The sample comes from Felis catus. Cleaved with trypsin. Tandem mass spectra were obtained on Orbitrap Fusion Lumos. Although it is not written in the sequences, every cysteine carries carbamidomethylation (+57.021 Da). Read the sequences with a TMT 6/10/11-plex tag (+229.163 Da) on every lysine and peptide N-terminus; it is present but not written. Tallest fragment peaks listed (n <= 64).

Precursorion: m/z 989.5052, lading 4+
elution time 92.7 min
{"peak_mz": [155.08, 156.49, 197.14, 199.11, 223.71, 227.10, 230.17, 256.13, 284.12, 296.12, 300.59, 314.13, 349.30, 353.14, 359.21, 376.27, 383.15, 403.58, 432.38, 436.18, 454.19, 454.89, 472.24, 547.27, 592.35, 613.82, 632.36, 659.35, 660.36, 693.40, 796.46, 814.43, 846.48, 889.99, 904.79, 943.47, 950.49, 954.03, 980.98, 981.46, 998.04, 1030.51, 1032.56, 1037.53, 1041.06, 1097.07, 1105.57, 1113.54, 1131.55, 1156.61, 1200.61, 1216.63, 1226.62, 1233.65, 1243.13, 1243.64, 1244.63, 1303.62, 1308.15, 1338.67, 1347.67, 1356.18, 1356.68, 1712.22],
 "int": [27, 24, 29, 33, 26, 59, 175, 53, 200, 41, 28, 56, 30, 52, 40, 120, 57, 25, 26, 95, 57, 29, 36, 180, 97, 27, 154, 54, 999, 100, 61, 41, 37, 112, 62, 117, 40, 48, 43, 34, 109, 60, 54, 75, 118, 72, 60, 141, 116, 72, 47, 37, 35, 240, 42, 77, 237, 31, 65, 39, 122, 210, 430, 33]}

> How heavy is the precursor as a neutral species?
Applying (m/z − 1.00728) × 4 yields 3953.992 Da.

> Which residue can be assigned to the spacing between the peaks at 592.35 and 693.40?
The observed gap, 101.05, agrees with the residue mass of threonine (T), 101.05.

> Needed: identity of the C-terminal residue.
It is lysine (K).

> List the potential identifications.
1. EMGIPGESTLPESSTESSQSTKPVSGAETSEK (0.99)

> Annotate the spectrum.
m/z 660.36: b4
m/z 1356.68: y22^2 isotope
m/z 1233.65: y10
m/z 1244.63: b10
m/z 1356.18: y22^2
m/z 284.12: int. PGE
m/z 547.27: b3
m/z 230.17: intact tag
m/z 632.36: a4
m/z 1113.54: b9-18
m/z 1347.67: y22-17^2
m/z 376.27: y1
m/z 1041.06: y16^2
m/z 943.47: b7
m/z 1131.55: b9
m/z 889.99: y13^2
m/z 693.40: y4
m/z 592.35: y3
m/z 1243.64: y20^2 isotope
m/z 1037.53: y8
m/z 1097.07: y17-17^2
m/z 1030.51: b8
m/z 1105.57: y17^2
m/z 227.10: int. PE
m/z 314.13: int. PES
m/z 954.03: y14^2
m/z 1243.13: y20^2
m/z 296.12: int. PES-18
m/z 814.43: b6
m/z 950.49: y7
m/z 359.21: b1
m/z 1216.63: a10
m/z 846.48: y12^2
m/z 472.24: b2-18
m/z 1226.62: b10-18
m/z 199.11: int. PE-28
m/z 155.08: int. PG